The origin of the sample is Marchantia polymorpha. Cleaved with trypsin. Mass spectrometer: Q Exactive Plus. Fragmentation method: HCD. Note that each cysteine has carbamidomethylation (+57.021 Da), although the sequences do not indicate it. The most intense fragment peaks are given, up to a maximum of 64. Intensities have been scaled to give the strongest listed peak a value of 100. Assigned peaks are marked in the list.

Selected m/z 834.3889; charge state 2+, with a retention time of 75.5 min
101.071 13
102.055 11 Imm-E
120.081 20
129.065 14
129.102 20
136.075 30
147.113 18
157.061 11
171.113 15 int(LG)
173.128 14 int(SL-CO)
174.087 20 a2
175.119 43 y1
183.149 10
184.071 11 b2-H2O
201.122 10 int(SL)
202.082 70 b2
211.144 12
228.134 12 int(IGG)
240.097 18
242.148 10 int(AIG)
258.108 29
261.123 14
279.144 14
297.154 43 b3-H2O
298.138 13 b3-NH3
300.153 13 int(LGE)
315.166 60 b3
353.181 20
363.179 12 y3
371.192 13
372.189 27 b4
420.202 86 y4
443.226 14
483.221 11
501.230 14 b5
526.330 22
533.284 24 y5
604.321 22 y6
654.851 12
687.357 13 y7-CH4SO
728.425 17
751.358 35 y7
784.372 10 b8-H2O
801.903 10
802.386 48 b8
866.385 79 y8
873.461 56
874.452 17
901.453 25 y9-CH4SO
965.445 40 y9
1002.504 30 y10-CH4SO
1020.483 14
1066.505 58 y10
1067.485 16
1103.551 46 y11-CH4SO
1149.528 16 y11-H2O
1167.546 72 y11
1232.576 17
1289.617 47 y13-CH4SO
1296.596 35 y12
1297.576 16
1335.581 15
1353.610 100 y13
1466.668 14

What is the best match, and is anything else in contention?
NSLGETTVDM[+15.9949]AIGGMR
Posterior probability: 99%
Could also be: none found

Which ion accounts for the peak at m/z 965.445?
The peak at m/z 965.445 is the ion y9, which here means the last 9 residues (VDMAIGGMR), charge 1+.

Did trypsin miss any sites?
There are none.

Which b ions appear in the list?
b2, b3, b4, b5 and b8.